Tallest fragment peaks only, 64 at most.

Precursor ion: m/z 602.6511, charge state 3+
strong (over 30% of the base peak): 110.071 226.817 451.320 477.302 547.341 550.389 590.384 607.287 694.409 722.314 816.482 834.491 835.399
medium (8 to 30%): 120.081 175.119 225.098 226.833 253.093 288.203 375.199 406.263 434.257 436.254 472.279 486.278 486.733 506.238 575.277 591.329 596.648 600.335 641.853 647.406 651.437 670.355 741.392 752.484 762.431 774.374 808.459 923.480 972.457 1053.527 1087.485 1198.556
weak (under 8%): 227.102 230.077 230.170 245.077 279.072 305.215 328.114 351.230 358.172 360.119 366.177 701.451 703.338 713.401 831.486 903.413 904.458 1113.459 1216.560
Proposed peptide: unknown
Measured neutral mass: 1804.931 Da

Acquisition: Digested with trypsin. The mass spectrometer was Orbitrap Fusion Lumos.